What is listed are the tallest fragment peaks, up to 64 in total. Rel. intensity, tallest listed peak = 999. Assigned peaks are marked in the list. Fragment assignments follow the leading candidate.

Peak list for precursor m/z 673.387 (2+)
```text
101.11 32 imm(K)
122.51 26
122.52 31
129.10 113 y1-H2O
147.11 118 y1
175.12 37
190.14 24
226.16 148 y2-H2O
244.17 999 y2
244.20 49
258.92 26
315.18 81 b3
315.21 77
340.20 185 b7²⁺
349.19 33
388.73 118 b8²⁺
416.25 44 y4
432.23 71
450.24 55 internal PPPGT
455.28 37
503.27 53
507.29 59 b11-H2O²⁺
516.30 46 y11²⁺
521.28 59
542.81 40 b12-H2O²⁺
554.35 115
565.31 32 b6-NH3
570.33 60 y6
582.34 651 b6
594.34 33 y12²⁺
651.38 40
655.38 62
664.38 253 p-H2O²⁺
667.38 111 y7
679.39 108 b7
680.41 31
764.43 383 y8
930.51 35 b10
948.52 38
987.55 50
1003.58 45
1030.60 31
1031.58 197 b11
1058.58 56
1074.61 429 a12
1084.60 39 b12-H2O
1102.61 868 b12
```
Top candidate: SARPAVPPPGTAPK (prob. 0.99)
PTMs: none; Formula: C60H100N18O17; Intensity explained: 84%; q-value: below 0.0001; From protein: Uncharacterized protein (C3Y92_03060, A0A4P6HIP5); Observed mass: 1344.759 Da; Order not fixed by the main ion series: S1-A2, P4-V6, P9-G10

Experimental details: Recorded for this sample: material: cells; genotype: wild type; treatment: electron donor: ethanol; dose: 20 mM; medium: sulfate basal medium with cobalt and vitamin B12; time: mid-exponential phase. The proteins underwent trypsin digestion. Instrument: Orbitrap Exploris 480, HCD.